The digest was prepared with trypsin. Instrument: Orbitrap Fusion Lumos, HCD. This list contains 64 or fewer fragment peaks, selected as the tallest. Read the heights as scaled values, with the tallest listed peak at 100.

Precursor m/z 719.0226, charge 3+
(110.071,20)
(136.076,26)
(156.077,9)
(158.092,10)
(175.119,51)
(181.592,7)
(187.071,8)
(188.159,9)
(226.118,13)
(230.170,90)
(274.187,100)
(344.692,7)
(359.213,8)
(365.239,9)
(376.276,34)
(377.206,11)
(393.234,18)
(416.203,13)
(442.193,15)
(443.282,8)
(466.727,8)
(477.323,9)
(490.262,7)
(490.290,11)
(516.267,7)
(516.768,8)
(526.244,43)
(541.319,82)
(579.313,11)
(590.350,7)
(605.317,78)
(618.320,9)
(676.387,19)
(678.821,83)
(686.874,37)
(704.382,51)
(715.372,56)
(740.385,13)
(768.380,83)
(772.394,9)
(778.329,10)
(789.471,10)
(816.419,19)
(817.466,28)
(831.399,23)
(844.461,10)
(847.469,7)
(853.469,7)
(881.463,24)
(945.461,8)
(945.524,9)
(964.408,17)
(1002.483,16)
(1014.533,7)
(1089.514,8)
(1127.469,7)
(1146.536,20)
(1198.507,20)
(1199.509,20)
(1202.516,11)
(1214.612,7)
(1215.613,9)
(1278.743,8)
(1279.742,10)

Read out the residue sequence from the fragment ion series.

Taking the precursor at m/z 719.0226 with its charge of 3+, we get a neutral mass of 2154.046 Da.

y ions read from the C-terminal end; the starting point is water plus a proton (19.018):
y1 175.119: +156.101 = R
y2 274.187: +99.068 = V
y4 490.262: +216.075 = possibly D + T, or E + S
y5 618.320: +128.058 = Q
y6 715.372: +97.052 = P
y7 816.419: +101.047 = T
y8 945.461: +129.042 = E
y9 1002.483: +57.022 = G
y10 1089.514: +87.031 = S
y11 1146.536: +57.022 = G
Going from the last y ion to the whole peptide (MH+): 1008.52 = residues left unassigned

b series from the N-terminal end, starting value H+ (1.007):
b1 377.206: +376.199 = M(+15.99) with the terminal +229.16
b2 490.290: +113.084 = L/I
b3 605.317: +115.027 = D
b4 768.380: +163.063 = Y
b5 881.463: +113.083 = L/I

b 881.463 plus y 1146.536 differs from the neutral mass plus two protons by 128.06 = Q

These singly charged ions give only part of the sequence: (tmt)-M(ox)LDYLQGSGETPQ{216.075}VR. L = Leu or Ile.

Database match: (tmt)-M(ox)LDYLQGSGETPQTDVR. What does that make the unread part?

TD accounts for the 216.075 gap (calc. 216.075).
The peptide's calculated mass is 2154.047 Da.

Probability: 0.99
Fragment matches: 136.076 [imm Y] | 158.092 [y1-NH3] | 175.119 [y1] | 230.170 [cleaved tag] | 274.187 [y2] | 377.206 [b1] | 442.193 [PQTD internal] | 490.262 [y4] | 490.290 [b2] | 541.319 [b3-CH4SO] | 605.317 [b3] | 618.320 [y5] | 704.382 [b4-CH4SO] | 715.372 [y6] | 740.385 [a4] | 768.380 [b4] | 816.419 [y7] | 817.466 [b5-CH4SO] | 853.469 [a5] | 881.463 [b5] | 945.461 [y8] | 945.524 [b6-CH4SO] | 1002.483 [y9] | 1089.514 [y10] | 1146.536 [y11]